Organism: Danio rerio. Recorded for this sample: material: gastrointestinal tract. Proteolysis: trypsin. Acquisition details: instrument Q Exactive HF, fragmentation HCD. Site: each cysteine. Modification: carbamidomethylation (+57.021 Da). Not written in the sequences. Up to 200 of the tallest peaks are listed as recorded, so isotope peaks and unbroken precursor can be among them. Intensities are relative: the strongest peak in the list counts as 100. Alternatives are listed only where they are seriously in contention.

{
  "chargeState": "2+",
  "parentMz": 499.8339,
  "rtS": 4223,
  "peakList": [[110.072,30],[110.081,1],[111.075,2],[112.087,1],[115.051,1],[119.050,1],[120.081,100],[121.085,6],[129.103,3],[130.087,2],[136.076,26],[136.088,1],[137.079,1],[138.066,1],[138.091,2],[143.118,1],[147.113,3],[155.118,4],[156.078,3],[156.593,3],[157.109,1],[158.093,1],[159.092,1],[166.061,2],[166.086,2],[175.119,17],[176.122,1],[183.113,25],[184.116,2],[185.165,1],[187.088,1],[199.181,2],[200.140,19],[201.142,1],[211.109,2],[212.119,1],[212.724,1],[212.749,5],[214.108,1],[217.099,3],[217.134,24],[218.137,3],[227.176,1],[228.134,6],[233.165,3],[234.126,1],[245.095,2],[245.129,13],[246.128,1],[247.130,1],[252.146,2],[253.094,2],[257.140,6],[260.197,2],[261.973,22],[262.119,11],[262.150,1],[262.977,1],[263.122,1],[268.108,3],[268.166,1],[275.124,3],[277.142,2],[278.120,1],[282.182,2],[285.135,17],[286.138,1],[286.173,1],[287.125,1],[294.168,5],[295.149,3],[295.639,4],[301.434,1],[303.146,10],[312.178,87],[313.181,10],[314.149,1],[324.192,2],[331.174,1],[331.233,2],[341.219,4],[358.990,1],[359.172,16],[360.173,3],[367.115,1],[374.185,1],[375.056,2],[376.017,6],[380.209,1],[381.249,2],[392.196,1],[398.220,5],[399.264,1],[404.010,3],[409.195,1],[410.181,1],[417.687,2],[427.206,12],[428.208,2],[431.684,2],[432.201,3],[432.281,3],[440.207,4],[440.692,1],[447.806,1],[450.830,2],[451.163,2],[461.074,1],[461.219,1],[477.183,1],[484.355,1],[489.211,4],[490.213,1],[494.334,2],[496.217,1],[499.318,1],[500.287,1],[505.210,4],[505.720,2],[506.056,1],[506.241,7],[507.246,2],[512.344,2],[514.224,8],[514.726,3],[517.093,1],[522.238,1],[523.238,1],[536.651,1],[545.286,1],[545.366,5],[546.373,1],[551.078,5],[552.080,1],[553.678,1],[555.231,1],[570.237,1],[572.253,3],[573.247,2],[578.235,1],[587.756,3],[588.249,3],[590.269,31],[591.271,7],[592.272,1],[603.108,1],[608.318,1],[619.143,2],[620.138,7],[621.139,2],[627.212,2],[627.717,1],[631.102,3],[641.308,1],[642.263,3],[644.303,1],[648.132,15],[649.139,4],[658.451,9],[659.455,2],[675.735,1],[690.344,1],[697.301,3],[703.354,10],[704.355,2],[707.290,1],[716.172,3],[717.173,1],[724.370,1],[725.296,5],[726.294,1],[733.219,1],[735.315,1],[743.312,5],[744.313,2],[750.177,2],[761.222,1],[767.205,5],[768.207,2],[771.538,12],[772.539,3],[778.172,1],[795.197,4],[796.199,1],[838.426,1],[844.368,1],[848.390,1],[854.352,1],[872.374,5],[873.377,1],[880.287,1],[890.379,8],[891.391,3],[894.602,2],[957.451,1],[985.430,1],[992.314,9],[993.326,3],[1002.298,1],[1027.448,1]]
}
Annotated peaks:
147.113,y1 +K
260.197,y2 +I
331.233,y3 +A
432.281,y4 +T
545.366,y5 +L
658.451,y6 +I
771.538,y7 +L
228.134,b2 +NL
341.219,b3 +L
129.103,y1-H2O
130.087,y1-NH3
211.109,b2-NH3
324.192,b3-NH3
200.140,a2
201.142,a2 13C
546.373,y5 13C
659.455,y6 13C
772.539,y7 13C
Call: NLLILTAIK
Certainty: 90%
Could also be: none found
Formula: C47H87N11O12
Error: -0.3 ppm
Share of listed intensity explained: 9%
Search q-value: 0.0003
Termini: one end was not made by the enzyme
Stretches of unproven order: N1-L2